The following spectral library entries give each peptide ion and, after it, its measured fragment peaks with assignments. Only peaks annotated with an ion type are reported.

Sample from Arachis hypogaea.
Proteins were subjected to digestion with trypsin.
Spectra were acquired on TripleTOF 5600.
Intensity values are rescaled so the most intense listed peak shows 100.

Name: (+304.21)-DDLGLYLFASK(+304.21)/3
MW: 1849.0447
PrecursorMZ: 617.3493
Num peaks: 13
136.078 66 imm(Y)
305.210 5 tag ion
420.239 18 b1
451.317 22 y1
535.263 56 b2
538.344 41 y2
609.388 25 y3
648.351 7 b3
705.368 100 b4
756.470 7 y4
818.448 75 b5
981.514 46 b6
1094.585 6 b7
P(correct): 0.99

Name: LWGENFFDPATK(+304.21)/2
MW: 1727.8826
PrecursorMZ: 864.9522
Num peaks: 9
272.177 18 a2
451.314 56 y1
486.237 13 b4
720.444 94 y4
835.490 40 y5
982.558 29 y6
1129.598 13 y7
1243.657 14 y8
1728.889 100 p
P(correct): 0.99

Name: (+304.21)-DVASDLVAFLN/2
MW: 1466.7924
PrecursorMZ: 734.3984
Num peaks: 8
229.120 31 y2-NH3
246.148 29 y2
305.211 37 tag ion
420.245 31 b1
519.311 28 b2
792.407 100 b5
905.489 67 b6
1075.597 80 b8
P(correct): 0.99